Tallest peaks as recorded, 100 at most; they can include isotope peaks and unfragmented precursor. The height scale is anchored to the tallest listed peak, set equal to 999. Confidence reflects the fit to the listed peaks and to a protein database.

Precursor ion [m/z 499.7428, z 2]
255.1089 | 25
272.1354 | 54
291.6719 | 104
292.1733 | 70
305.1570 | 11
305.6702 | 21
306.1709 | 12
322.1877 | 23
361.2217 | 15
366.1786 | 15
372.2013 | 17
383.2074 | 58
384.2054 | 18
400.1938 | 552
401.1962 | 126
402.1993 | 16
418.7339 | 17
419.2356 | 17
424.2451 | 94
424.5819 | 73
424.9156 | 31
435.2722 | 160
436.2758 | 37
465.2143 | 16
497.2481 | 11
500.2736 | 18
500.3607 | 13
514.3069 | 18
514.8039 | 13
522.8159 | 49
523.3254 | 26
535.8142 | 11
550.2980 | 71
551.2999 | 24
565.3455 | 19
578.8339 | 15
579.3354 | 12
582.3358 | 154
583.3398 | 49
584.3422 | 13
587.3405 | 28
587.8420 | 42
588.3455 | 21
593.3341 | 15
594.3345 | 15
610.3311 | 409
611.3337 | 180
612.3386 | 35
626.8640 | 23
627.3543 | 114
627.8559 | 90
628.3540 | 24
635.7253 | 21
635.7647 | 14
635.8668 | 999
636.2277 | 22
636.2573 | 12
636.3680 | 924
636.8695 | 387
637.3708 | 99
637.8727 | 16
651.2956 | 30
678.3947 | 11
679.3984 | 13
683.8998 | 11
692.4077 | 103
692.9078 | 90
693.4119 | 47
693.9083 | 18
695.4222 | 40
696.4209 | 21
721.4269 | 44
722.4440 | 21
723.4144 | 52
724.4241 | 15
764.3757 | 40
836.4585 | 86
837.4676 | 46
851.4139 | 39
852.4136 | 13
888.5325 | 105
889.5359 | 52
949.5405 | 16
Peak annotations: 465.2143 y4, 651.2956 y5, 764.3757 y6, 851.4139 y7, 852.4136 y7 isotope
First choice: FSIWC[+57.0215]GTK (0.90)
PTMs: carbamidomethylation on C5
Calculated monoisotopic mass: 997.4691 Da
Explained intensity: 2%
Bond coverage: 4 of 7
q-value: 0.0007
Protein match: Ser/Thr protein phosphatase family protein (MXAN_6105, Q1CZD3)
Position in protein: 205-212
Likely also present: DRQPLIPERPIKDIFR [z=4] - 272.1354 b2, 322.1877 y2, 400.1938 b3, 435.2722 y3, 497.2481 b4, 550.2980 y4, 610.3311 b5, 678.3947 y5, 723.4144 b6, 888.5325 y7

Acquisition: The sample analysed here came from Myxococcus xanthus DK 1622. Sample conditions: strain: DK1622 background; material: cells. Enzyme: trypsin. Setup: Orbitrap Exploris 480, HCD.